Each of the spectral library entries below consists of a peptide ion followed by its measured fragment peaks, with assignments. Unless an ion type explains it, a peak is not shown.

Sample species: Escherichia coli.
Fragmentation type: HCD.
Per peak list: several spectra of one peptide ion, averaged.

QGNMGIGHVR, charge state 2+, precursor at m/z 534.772
1. 110.070,7% imm(H)
2. 168.076,8% b2-H2O
3. 169.059,8% b2-NH3
4. 175.117,30% y1
5. 186.086,12% b2
6. 274.184,11% y2
7. 283.101,48% b3-NH3
8. 300.127,17% b3
9. 385.208,9% y7^2
10. 411.241,9% y3
11. 414.141,14% b4-NH3
12. 442.224,25% y8^2
13. 468.262,70% y4
14. 471.161,24% b5-NH3
15. 525.761,100% p-H2O^2
16. 526.255,82% p-NH3^2
17. 581.345,18% y5
18. 638.367,79% y6
19. 769.407,20% y7
20. 883.442,33% y8
21. 940.470,12% y9
Estimated probability: 0.99

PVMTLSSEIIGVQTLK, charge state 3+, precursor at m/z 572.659
1. 129.102,29% y1-H2O
2. 130.087,16% y1-NH3
3. 147.113,28% y1
4. 169.133,22% a2
5. 197.129,34% b2
6. 260.197,18% y2
7. 285.156,22% int. GVQ
8. 328.169,13% b3
9. 361.246,13% y3
10. 386.203,12% int. GVQT
11. 411.206,15% b4-H2O
12. 429.217,16% b4
13. 524.289,15% b5-H2O
14. 542.297,20% b5
15. 588.375,14% y5
16. 645.386,100% y6
17. 758.480,39% y7
18. 827.409,22% b8-H2O
Estimated probability: 0.99